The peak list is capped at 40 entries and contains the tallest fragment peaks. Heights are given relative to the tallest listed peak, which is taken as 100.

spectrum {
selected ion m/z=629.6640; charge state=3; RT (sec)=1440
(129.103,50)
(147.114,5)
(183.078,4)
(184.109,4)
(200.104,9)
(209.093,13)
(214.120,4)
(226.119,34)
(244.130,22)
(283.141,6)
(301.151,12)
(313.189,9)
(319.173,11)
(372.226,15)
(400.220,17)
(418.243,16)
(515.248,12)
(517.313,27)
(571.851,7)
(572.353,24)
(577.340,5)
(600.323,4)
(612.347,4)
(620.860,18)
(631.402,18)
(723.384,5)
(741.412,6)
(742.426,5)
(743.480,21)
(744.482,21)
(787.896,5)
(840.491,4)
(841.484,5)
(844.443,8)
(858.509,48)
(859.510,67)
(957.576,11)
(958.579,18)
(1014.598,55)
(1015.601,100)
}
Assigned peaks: 147.114 [y1 +K], 723.384 [y11++], 787.896 [y12++ +E], 844.443 [y13++ +I], 200.104 [b2 +AQ], 313.189 [b3 +I], 129.103 [y1-H2O], 183.078 [b2-NH3]
Suggested sequence: AQIEKEYVERYSMLK [0.90]
Elemental formula: C84H135N21O26S
Mass error: +5.0 ppm
Share of listed intensity explained: 13%
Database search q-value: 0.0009
Stretches of unproven order: A1-Q2, K5-L14
Probable co-eluting peptide: DKGVDLIVVGSR/2 at m/z 629.37, with 244.130 [b2], 301.151 [b3], 319.173 [y3], 400.220 [b4], 418.243 [y4], 515.248 [b5], 517.313 [y5], 743.480 [y7], 840.491 [b8], 858.509 [y8], 957.576 [y9], 1014.598 [y10]

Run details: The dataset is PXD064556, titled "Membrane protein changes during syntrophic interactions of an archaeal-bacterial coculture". The study covers Nitratidesulfovibrio vulgaris str. Hildenborough and Methanococcus maripaludis S2. The sample: material: whole cells; medium: CCMA medium, anaerobic, 37 °C; time: stationary phase. For digestion, trypsin was used. Instrument: Orbitrap Exploris 480, HCD.